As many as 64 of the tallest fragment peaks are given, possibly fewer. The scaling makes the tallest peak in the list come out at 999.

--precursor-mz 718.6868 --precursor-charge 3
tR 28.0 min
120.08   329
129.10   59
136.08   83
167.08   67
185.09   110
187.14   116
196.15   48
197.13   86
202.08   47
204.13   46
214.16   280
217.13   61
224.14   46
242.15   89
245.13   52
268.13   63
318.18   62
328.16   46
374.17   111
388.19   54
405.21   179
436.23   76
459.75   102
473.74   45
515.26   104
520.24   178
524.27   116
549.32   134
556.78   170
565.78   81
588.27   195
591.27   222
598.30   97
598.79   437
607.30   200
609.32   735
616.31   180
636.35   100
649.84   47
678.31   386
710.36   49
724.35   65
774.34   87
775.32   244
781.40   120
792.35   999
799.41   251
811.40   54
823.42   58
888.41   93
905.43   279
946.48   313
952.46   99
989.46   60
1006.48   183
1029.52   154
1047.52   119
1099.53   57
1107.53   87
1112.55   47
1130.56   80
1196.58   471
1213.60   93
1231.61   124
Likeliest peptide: LANHLSYFTTTINSADSNGK (confidence 99%)
Chemical formula: C93H144N26O33 | Explained intensity: 58% | Bond coverage: 15 of 19 | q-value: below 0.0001 | Organism: Cellulophaga lytica | Observed mass: 2153.039 Da | Residues the ladder does not order: L1-H4, G19-K20
Ion assignments: 792.35 -> y8, 678.31 -> y7, 120.08 -> imm F, 946.48 -> b8, 905.43 -> y9, 799.41 -> b7, 775.32 -> y8-NH3, 591.27 -> y6, 1006.48 -> y10, 616.31 -> b11-H2O^2+, 405.21 -> y4, 520.24 -> y5, 1029.52 -> b9-H2O, 549.32 -> b5, 1231.61 -> b11-H2O, 781.40 -> b7-H2O, 1047.52 -> b9, 524.27 -> b9^2+, 515.26 -> b9-H2O^2+, 636.35 -> b6, 888.41 -> y9-NH3, 1107.53 -> y11, 774.34 -> y8-H2O, 136.08 -> imm Y, 565.78 -> b10-H2O^2+, 1130.56 -> b10-H2O, 436.23 -> b4, 318.18 -> y3, 989.46 -> y10-NH3, 129.10 -> y1-H2O, 388.19 -> y4-NH3, 202.08 -> NS internal, 204.13 -> y2, 473.74 -> b8^2+
Probable second peptide in the scan: QIPFEVDPPMHK/2 at m/z 719.37, with 242.15 -> b2, 609.32 -> y5, 724.35 -> y6, 823.42 -> y7, 952.46 -> y8, 1099.53 -> y9, 1196.58 -> y10

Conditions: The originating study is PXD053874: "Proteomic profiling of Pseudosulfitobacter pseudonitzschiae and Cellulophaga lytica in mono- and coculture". Species listed for the study: Cellulophaga lytica and Pseudosulfitobacter pseudonitzschiae. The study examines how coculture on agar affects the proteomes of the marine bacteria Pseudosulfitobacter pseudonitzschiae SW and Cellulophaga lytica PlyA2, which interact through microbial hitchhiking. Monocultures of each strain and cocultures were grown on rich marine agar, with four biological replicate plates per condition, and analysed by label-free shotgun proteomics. Sample conditions: material: cells from agar colonies; medium: RMAR agar (1.2% agar). Protein digestion was performed with trypsin. Spectra from Orbitrap Exploris 480, fragmentation method HCD.